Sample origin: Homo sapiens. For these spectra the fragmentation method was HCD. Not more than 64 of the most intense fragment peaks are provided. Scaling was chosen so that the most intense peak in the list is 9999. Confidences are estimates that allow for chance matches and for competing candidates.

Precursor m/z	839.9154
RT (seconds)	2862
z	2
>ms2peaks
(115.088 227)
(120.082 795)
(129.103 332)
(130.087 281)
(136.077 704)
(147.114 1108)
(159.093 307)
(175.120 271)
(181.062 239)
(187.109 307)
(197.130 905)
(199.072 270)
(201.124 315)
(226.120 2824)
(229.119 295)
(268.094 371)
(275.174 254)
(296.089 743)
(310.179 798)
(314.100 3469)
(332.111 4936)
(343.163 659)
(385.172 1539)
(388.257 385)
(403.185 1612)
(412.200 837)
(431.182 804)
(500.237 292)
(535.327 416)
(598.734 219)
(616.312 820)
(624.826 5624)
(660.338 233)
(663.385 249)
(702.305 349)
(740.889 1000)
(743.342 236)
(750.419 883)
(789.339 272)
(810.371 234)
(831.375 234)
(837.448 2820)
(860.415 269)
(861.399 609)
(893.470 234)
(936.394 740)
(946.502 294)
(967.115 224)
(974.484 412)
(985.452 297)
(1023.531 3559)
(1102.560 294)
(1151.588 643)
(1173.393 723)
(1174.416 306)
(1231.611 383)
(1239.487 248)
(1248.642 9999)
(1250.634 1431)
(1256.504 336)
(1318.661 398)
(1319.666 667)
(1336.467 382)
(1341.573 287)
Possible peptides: {"ESDVPQWSSQFLQK": "near certain"}
Modified residues: none | Precursor error: +9.8 ppm | Species: Homo sapiens
Marked peaks: 147.11 = y1, 275.17 = y2, 388.26 = y3, 535.33 = y4, 663.39 = y5, 750.42 = y6, 837.45 = y7, 1023.53 = y8, 1151.59 = y9, 1248.64 = y10, 624.83 = y10(2+), 332.11 = b3, 431.18 = b4, 129.10 = y1-H2O, 130.09 = y1-NH3, 1231.61 = y10-NH3, 616.31 = y10-NH3(2+), 199.07 = b2-H2O, 314.10 = b3-H2O, 403.19 = a4, 197.13 = int VP, 226.12 = int PQ, 412.20 = int PQW, 120.08 = immonium F, 159.09 = immonium W